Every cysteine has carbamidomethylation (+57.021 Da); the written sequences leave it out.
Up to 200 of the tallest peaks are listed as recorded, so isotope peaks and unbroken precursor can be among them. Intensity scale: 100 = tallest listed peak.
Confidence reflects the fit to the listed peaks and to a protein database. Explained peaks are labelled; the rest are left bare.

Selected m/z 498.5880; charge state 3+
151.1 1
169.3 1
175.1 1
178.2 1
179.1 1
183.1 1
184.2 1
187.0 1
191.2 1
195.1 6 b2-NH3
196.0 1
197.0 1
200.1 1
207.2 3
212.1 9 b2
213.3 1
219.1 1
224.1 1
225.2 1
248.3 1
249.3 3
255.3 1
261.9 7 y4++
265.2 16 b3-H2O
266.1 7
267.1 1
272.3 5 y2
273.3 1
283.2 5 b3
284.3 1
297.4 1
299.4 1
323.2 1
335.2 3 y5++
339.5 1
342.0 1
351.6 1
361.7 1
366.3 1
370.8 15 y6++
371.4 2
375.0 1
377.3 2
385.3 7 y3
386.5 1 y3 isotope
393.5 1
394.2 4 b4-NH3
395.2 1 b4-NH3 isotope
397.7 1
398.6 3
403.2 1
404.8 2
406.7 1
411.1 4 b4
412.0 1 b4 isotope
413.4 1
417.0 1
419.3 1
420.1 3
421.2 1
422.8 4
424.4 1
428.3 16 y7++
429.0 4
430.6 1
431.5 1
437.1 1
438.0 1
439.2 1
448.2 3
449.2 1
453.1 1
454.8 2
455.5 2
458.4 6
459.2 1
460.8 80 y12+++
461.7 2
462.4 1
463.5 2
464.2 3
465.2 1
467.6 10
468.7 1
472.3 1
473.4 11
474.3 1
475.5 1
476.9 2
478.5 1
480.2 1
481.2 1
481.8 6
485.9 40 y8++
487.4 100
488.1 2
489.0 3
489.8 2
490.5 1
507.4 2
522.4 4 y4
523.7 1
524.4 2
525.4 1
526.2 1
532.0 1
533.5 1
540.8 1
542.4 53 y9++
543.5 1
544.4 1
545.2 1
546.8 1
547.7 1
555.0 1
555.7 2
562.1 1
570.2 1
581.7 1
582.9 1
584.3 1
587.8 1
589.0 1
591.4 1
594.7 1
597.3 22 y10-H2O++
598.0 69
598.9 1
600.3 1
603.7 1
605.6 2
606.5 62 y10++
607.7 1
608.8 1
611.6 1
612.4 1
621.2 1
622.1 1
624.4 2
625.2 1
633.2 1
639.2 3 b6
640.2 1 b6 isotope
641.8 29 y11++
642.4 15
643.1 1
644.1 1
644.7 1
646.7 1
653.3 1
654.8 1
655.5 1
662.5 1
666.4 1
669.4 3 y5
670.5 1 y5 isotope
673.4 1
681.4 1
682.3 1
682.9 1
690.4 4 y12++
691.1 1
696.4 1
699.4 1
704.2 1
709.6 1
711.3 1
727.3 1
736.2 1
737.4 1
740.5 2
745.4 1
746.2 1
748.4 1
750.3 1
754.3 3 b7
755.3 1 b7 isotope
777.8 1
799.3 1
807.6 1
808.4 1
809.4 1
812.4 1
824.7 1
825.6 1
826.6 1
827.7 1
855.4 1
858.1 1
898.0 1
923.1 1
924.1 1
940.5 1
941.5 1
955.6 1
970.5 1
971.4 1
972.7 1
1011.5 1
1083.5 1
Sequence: NPAQIDDAFHLPR [firm]
PTMs: none | Precursor mass error: -0.1 ppm | Explained intensity: 52% | Cleavages seen: 11 of 12 | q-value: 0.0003 | Precursor neutral mass: 1492.742 Da

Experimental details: The sample was taken from Oryza sativa. The sample: material: undifferentiated cultured cells; extract: tryptic digest. Proteins were cut into peptides with trypsin. Spectrometer: LTQ Orbitrap. Low-resolution MS/MS; allow 0.5 m/z on fragment masses.